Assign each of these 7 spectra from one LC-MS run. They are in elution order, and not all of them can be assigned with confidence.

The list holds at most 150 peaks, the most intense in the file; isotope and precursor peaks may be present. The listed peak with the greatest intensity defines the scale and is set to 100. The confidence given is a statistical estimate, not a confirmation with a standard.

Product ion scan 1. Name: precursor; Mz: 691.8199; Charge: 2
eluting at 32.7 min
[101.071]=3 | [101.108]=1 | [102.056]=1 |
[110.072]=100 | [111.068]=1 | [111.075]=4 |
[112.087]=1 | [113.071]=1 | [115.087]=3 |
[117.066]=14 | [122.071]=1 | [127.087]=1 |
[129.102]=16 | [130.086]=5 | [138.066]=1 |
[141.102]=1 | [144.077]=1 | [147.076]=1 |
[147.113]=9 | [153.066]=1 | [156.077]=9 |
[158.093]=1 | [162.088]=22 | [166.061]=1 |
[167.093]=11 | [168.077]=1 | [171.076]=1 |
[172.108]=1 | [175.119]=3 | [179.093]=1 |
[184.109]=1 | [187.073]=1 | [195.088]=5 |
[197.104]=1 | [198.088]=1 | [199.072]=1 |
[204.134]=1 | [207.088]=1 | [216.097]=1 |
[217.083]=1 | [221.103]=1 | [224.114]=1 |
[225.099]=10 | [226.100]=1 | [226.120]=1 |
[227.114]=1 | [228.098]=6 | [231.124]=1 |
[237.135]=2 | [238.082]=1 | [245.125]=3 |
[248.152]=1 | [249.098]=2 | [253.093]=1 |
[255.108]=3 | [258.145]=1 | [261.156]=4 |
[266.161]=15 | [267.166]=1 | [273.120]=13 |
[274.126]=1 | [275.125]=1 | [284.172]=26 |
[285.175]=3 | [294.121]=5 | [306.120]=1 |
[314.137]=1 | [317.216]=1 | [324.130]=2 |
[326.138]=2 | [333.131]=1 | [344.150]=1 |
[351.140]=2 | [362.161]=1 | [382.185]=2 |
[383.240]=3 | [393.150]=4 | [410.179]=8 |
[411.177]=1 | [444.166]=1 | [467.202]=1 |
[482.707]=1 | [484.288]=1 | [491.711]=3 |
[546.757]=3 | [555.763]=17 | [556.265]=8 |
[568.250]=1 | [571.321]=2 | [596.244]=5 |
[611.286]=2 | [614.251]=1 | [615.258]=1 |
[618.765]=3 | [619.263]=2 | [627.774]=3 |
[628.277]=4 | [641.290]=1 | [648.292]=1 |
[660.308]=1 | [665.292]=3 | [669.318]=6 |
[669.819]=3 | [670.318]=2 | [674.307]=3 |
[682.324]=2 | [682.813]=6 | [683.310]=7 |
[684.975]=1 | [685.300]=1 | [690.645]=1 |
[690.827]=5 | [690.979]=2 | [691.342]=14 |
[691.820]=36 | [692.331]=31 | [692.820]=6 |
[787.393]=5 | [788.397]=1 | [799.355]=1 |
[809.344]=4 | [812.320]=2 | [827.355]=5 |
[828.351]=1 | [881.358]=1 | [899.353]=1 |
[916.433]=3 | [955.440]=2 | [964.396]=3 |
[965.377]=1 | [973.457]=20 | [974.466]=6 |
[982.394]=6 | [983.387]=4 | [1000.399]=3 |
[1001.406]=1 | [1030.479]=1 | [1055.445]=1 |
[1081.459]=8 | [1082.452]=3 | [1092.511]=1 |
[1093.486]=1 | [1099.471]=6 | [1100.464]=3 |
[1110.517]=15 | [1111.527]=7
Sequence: (cam)-SQHGESESTVHK
Assignment confidence: 55%
Peak annotations:
147.113,y1
284.172,y2
383.240,y3
484.288,y4
571.321,y5
787.393,y7
916.433,y8
973.457,y9
1110.517,y10
555.763,y10²⁺
273.120,b2
410.179,b3
467.202,b4
596.244,b5
812.320,b7
899.353,b8
1000.399,b9
1099.471,b10
618.765,b11²⁺
129.102,y1-H2O
130.086,y1-NH3
266.161,y2-H2O
955.440,y9-H2O
1092.511,y10-H2O
1093.486,y10-NH3
546.757,y10-H2O²⁺
611.286,y11-NH3²⁺
255.108,b2-H2O
393.150,b3-NH3
333.131,b6-H2O²⁺
982.394,b9-H2O
1081.459,b10-H2O
117.066,a1
245.125,a2
382.185,a3
568.250,a5
682.813,precursor-H2O²⁺
683.310,precursor-NH3²⁺
691.820,precursor²⁺
167.093,internal HG-CO
187.073,internal GE
195.088,internal HG
199.072,internal ES-H2O
217.083,internal ES
237.135,internal VH
306.120,internal HGE-H2O
324.130,internal HGE
101.071,imm. Q
101.108,imm. K
102.056,imm. E
110.072,imm. H
111.075,imm. H iso1
267.166,y2-H2O iso1
274.126,b2 iso1
285.175,y2 iso1
556.265,y10²⁺ iso1
619.263,b11²⁺ iso1
788.397,y7 iso1
974.466,y9 iso1
1001.406,b9 iso1
1111.527,y10 iso1

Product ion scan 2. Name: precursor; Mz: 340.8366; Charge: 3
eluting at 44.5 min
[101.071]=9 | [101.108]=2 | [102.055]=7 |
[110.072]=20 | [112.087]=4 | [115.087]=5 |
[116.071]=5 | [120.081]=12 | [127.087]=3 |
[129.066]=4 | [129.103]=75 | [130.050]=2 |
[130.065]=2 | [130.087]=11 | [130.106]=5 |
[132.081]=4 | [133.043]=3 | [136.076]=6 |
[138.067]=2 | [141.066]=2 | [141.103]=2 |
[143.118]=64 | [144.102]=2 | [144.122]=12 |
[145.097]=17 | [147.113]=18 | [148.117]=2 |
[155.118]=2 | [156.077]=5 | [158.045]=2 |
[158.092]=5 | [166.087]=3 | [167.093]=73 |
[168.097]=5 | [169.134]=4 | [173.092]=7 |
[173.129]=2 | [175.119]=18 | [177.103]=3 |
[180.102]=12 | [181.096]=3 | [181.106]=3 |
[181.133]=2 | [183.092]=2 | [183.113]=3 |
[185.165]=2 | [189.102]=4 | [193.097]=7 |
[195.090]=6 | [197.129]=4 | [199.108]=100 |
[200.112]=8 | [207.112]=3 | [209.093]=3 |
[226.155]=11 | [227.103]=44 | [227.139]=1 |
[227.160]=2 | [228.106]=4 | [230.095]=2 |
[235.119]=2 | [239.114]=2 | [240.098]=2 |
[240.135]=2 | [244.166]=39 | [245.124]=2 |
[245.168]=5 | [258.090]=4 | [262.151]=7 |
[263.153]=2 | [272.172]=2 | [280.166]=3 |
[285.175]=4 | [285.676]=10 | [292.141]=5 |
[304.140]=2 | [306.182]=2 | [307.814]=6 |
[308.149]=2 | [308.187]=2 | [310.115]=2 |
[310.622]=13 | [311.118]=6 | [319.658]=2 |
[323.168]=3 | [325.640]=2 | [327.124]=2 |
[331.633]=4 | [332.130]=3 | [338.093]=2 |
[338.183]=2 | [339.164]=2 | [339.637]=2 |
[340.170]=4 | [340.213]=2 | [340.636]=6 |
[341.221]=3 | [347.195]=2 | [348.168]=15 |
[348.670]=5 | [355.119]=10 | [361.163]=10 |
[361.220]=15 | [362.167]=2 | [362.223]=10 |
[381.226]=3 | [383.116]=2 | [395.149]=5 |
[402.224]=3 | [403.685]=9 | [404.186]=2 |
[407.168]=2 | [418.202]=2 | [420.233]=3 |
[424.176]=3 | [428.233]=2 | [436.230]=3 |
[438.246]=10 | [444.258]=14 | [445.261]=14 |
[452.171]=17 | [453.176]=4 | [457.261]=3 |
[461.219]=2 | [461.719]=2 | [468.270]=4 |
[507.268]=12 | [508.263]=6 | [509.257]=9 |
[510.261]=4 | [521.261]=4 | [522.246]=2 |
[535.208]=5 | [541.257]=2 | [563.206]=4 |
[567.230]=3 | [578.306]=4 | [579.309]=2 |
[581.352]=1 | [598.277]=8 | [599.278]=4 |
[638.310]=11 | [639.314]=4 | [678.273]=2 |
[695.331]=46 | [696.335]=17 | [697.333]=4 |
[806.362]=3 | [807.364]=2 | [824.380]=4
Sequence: VPEPC(cam)H(cam)PK
Assignment confidence: 75%
Peak annotations:
147.113,y1
244.166,y2
438.246,y3
598.277,y4
695.331,y5
348.168,y5²⁺
824.380,y6
461.219,y7²⁺
307.814,y7³⁺
197.129,b2
129.103,y1-H2O
130.087,y1-NH3
226.155,y2-H2O
227.139,y2-NH3
420.233,y3-H2O
806.362,y6-H2O
403.685,y6-H2O²⁺
169.134,a2
101.108,imm. K
102.055,imm. E
110.072,imm. H
133.043,imm. C(cam)
148.117,y1 iso1
227.160,y2-H2O iso1
245.168,y2 iso1
308.149,y7³⁺ iso1
348.670,y5²⁺ iso1
404.186,y6-H2O²⁺ iso1
461.719,y7²⁺ iso1
599.278,y4 iso1
696.335,y5 iso1
697.333,y5 iso2
807.364,y6-H2O iso1

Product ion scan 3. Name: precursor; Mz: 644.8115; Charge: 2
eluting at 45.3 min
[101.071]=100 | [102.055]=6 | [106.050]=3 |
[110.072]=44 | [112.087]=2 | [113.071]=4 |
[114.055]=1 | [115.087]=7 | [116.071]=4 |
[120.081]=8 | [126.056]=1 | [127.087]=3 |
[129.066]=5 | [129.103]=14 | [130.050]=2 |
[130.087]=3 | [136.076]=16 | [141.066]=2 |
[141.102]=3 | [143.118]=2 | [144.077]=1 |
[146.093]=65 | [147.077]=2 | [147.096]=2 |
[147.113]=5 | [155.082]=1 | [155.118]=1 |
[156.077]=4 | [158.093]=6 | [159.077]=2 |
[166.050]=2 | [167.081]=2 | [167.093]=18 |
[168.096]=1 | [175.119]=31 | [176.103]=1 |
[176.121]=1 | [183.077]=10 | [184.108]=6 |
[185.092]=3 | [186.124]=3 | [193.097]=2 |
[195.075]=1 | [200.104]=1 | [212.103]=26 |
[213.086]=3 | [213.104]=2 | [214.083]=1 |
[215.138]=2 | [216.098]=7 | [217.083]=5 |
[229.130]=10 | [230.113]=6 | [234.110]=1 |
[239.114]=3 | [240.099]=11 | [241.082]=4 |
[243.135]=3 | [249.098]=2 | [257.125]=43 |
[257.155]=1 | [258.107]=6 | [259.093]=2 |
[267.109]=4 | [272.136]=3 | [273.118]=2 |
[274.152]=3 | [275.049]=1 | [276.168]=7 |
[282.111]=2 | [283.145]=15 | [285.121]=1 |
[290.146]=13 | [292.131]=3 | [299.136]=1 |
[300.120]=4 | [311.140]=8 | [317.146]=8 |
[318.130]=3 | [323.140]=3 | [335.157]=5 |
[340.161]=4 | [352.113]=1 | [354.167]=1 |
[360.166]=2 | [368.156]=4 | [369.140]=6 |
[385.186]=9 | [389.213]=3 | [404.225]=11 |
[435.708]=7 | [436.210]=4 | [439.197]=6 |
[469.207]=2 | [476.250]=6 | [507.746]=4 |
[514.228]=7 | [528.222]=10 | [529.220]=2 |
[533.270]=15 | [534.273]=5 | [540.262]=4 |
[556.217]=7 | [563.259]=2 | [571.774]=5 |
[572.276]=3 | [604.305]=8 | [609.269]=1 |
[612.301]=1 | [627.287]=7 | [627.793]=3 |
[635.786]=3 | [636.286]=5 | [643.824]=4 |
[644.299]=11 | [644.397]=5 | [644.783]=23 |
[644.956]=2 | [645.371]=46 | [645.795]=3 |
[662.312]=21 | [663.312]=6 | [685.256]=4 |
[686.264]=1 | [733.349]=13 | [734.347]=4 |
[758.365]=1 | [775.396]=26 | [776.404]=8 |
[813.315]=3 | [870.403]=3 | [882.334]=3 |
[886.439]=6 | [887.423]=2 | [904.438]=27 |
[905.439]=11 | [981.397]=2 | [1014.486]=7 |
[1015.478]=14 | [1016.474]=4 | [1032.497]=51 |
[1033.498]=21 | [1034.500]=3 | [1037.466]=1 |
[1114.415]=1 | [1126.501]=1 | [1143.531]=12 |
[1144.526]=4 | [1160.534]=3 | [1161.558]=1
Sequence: (cam)-AQQELEEQTR
Assignment confidence: 75%
Peak annotations:
175.119,y1
276.168,y2
404.225,y3
533.270,y4
662.312,y5
775.396,y6
904.438,y7
1032.497,y8
129.066,b1
257.125,b2
385.186,b3
514.228,b4
158.093,y1-NH3
758.365,y6-NH3
886.439,y7-H2O
887.423,y7-NH3
1014.486,y8-H2O
1015.478,y8-NH3
507.746,y8-H2O²⁺
1143.531,y9-NH3
571.774,y9-H2O²⁺
239.114,b2-H2O
240.099,b2-NH3
368.156,b3-NH3
101.071,a1
229.130,a2
212.103,internal QT-H2O
215.138,internal EL-CO
230.113,internal QT
241.082,internal EE-H2O
243.135,internal EL
258.107,internal QE
259.093,internal EE
102.055,imm. E
112.087,imm. R-NH3
176.121,y1 iso1
213.104,internal QT-H2O iso1
534.273,y4 iso1
572.276,y9-H2O²⁺ iso1
663.312,y5 iso1
776.404,y6 iso1
905.439,y7 iso1
1016.474,y8-NH3 iso1
1033.498,y8 iso1
1034.500,y8 iso2
1144.526,y9-NH3 iso1

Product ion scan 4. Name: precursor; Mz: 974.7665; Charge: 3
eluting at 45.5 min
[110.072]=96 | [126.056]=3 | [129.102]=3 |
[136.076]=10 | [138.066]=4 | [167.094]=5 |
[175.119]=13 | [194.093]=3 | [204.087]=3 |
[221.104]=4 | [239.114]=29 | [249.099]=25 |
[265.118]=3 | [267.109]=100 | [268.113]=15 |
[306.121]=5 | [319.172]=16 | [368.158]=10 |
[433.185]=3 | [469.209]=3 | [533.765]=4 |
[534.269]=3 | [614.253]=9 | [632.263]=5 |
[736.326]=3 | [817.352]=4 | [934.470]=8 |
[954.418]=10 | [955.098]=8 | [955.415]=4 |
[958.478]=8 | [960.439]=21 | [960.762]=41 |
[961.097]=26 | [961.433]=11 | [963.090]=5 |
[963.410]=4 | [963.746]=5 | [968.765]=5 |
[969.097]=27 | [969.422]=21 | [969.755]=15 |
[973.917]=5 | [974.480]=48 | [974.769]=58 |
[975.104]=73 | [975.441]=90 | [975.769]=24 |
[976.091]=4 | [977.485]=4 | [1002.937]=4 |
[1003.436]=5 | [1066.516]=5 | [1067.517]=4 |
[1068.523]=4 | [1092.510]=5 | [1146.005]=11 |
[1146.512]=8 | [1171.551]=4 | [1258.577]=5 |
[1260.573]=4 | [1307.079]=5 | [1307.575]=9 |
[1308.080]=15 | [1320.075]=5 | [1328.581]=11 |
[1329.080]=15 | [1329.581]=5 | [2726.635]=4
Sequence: HETTYGQTGEATGHGHSGHGQSTQ(deam)RGSR
Assignment confidence: 45%
Also possible: HETTYGQTGEATGHGHSGHGQ(deam)STQRGSR (40%)
Too few site-determining ions to place the modification firmly.
Taxon: Homo sapiens
Peak annotations, assuming the first:
175.119,y1
319.172,y3
977.485,y9
1171.551,y11
1258.577,y12
1002.937,y20²⁺
1146.005,y23²⁺
1328.581,y26²⁺
267.109,b2
368.158,b3
469.209,b4
632.263,b5
817.352,b7
960.439,y9-NH3
1320.075,y26-NH3²⁺
249.099,b2-H2O
614.253,b5-H2O
239.114,a2
968.765,precursor-H2O³⁺
969.097,precursor-NH3³⁺
974.769,precursor³⁺
265.118,internal TY
110.072,imm. H
136.076,imm. Y
268.113,b2 iso1
975.104,precursor³⁺ iso1
975.441,precursor³⁺ iso2
975.769,precursor³⁺ iso3
1003.436,y20²⁺ iso1
1146.512,y23²⁺ iso1
1329.080,y26²⁺ iso1
1329.581,y26²⁺ iso2

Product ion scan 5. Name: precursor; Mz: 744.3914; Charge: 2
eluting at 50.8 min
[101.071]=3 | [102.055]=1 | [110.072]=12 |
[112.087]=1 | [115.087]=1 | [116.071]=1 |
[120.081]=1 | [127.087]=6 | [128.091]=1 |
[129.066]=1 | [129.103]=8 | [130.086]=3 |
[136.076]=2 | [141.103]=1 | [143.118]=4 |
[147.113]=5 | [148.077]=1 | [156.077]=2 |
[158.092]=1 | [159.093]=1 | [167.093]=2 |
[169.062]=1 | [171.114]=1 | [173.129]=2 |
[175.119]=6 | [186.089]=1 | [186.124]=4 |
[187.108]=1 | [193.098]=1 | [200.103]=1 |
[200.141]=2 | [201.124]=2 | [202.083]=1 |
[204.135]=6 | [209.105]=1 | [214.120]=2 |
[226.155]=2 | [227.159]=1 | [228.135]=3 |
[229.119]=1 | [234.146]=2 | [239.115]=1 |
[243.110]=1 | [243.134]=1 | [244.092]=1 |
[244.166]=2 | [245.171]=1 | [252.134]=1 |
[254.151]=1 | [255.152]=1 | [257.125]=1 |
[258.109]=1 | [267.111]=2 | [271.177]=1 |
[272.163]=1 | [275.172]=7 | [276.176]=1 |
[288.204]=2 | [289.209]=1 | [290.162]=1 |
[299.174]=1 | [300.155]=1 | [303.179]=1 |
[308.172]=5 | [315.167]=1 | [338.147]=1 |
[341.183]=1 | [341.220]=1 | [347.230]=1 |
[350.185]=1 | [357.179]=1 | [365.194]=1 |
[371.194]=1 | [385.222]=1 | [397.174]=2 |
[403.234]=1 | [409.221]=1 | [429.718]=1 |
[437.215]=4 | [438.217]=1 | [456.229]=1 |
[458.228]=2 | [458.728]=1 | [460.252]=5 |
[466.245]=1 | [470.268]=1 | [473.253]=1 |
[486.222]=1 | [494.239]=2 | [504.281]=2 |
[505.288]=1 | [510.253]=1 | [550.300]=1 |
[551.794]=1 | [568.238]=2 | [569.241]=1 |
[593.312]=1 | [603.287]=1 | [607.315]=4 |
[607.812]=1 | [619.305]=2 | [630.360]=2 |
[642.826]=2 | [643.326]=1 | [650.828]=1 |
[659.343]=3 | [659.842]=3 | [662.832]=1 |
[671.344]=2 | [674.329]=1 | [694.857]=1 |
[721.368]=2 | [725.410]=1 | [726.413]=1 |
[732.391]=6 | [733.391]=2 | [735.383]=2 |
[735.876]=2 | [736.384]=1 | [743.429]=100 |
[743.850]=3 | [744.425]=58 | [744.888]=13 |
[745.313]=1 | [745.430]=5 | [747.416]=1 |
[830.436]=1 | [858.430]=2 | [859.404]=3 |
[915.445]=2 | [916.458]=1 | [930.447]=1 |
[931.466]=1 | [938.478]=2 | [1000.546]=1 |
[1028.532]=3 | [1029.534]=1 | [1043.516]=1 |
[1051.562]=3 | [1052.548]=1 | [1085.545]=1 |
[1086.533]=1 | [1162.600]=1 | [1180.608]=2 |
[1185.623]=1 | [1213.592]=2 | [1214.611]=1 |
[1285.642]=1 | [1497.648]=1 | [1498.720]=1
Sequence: unknown

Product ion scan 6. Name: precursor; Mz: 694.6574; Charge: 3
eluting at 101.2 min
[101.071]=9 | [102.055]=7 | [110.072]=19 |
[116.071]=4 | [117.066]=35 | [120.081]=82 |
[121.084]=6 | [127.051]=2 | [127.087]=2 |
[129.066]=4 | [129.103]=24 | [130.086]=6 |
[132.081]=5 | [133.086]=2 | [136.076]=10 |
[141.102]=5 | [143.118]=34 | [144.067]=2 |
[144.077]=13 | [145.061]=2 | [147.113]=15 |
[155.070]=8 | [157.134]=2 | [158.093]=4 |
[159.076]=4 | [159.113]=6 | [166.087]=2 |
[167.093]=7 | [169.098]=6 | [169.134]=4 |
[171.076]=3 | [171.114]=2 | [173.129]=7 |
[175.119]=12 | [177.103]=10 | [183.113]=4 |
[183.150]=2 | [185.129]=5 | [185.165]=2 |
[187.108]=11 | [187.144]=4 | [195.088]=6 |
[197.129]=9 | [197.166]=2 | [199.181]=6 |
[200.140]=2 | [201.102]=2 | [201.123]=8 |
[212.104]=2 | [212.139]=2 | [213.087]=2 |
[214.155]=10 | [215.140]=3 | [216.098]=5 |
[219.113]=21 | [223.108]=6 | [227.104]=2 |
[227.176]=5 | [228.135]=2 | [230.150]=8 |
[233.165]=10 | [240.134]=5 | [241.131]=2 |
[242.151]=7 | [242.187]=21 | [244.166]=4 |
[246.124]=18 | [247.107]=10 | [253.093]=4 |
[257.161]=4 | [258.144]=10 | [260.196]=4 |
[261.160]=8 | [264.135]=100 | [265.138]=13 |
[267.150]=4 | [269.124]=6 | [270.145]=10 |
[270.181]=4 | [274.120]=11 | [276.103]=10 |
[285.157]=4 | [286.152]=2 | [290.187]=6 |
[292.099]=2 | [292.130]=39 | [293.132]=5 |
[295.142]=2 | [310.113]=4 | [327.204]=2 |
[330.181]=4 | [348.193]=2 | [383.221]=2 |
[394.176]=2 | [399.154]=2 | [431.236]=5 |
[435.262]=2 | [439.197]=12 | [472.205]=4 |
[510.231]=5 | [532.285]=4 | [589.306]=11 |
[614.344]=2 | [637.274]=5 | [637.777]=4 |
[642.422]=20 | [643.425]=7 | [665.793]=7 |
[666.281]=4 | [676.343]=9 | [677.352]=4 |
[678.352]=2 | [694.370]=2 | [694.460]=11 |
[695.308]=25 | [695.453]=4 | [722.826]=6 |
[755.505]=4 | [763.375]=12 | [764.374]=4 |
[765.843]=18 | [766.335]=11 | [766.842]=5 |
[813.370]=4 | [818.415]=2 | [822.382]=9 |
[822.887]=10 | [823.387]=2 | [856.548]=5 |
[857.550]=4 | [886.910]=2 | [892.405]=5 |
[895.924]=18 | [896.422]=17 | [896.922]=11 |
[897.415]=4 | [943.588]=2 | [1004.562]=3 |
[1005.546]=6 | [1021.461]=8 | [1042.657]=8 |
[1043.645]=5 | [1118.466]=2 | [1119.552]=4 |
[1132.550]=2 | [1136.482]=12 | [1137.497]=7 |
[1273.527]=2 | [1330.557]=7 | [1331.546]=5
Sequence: (cam)-SFFISLGHDEESSGTGAQR
Assignment confidence: 70%
Peak annotations:
175.119,y1
431.236,y4
532.285,y5
589.306,y6
676.343,y7
763.375,y8
892.405,y9
1021.461,y10
1136.482,y11
1273.527,y12
637.274,y12²⁺
1330.557,y13
665.793,y13²⁺
765.843,y15²⁺
822.382,y16²⁺
895.924,y17²⁺
145.061,b1
292.130,b2
439.197,b3
158.093,y1-NH3
286.152,y2-NH3
1118.466,y11-H2O
813.370,y16-H2O²⁺
886.910,y17-H2O²⁺
274.120,b2-H2O
117.066,a1
264.135,a2
129.066,internal GA
143.118,internal LG-CO
159.076,internal GT
167.093,internal GH-CO
171.114,internal LG
173.129,internal IS-CO
183.113,internal IS-H2O
195.088,internal GH
201.123,internal IS
216.098,internal GTG
233.165,internal FI-CO
240.134,internal SLG-H2O
253.093,internal HD
258.144,internal SLG
261.160,internal FI
310.113,internal GHD
330.181,internal FIS-H2O
348.193,internal FIS
101.071,imm. Q
102.055,imm. E
110.072,imm. H
120.081,imm. F
121.084,imm. F iso1
265.138,a2 iso1
293.132,b2 iso1
637.777,y12²⁺ iso1
677.352,y7 iso1
678.352,y7 iso2
764.374,y8 iso1
822.887,y16²⁺ iso1
823.387,y16²⁺ iso2
896.422,y17²⁺ iso1
896.922,y17²⁺ iso2
897.415,y17²⁺ iso3

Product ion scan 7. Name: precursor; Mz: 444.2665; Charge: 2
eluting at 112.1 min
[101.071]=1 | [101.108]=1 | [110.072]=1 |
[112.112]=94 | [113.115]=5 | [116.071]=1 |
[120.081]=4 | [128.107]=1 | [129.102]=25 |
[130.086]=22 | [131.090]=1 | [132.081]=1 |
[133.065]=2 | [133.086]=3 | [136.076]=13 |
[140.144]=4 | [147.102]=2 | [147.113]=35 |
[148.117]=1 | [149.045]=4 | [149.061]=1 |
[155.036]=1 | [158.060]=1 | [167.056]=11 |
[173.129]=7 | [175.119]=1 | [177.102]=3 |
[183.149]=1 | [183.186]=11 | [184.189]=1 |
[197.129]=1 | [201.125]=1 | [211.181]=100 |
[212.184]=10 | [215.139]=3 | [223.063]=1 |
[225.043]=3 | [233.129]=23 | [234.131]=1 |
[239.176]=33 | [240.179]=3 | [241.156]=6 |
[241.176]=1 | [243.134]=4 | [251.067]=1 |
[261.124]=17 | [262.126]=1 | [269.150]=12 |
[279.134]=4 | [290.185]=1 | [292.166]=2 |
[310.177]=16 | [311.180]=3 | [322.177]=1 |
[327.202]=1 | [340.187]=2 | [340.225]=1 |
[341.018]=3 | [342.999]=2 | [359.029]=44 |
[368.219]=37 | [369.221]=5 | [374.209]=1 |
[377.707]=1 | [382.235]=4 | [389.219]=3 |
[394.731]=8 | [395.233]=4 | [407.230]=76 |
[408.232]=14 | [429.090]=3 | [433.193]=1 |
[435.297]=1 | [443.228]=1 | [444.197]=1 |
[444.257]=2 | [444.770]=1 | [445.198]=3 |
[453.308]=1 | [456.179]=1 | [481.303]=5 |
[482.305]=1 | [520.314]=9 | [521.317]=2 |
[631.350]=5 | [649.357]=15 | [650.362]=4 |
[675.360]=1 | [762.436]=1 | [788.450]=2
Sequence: not identified

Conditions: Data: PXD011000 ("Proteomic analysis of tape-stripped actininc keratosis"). The sample material stems from Homo sapiens. Tape-stripped stratum corneum; RapiGest extraction with sonication and heating, TCEP reduction, iodoacetamide alkylation, trypsin digestion, Oasis HLB desalting; label-free LC-MS/MS on Q Exactive. Conditions of this sample: material: skin stratum corneum (tape strip); clinical group: actinic keratosis lesion. Proteolysis was carried out with trypsin. Recorded with HCD fragmentation (instrument: Q Exactive).